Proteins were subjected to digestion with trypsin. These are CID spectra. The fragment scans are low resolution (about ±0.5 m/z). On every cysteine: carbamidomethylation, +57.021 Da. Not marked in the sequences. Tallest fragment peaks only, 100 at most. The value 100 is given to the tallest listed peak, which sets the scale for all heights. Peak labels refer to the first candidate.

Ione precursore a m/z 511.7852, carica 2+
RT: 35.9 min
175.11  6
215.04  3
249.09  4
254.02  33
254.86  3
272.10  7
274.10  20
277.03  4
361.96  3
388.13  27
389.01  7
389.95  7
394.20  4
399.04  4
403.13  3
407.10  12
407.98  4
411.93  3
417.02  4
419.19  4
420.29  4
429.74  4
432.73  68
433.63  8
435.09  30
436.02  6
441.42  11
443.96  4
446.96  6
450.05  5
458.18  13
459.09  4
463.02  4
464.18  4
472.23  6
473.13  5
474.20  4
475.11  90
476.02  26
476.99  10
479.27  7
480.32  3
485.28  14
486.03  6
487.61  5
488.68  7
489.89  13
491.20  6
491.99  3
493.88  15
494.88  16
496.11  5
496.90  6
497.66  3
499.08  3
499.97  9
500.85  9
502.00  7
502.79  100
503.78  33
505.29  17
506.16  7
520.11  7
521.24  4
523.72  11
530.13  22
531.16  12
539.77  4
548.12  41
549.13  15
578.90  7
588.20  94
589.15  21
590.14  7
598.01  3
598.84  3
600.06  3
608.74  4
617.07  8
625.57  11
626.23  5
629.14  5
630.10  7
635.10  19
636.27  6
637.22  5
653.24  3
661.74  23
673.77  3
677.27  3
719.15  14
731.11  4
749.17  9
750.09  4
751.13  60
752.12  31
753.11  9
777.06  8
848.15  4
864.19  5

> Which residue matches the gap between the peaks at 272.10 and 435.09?
The separation is 162.99, consistent with tyrosine (Y) at residue mass 163.06.

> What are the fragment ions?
{"y1 +R": 175.11, "y2 +V": 274.10, "y3 +N": 388.13, "y4 +S": 475.11, "y5 +L": 588.20, "y6 +Y": 751.13, "y7^2 +I": 432.73, "b3 +GTI": 272.10, "b4 +Y": 435.09, "b5 +L": 548.12, "b6 +S": 635.10, "b7 +N": 749.17, "b3-18": 254.02, "b5-18": 530.13, "a4": 407.10, "precursor-18^2": 502.79, "y3 13C": 389.01, "b4 13C": 436.02, "y4 13C": 476.02, "b5 13C": 549.13, "y5 13C": 589.15, "b6 13C": 636.27, "b7 13C": 750.09, "y6 13C": 752.12}

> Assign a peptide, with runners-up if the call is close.
GTIYLSNVR - 99%

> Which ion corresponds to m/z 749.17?
At m/z 749.17: b7, corresponding to the first 7 residues (GTIYLSN), charge 1+.

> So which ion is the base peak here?
The peak at m/z 502.79 is precursor-18^2: the whole peptide after loss of water.

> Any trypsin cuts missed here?
Zero missed sites.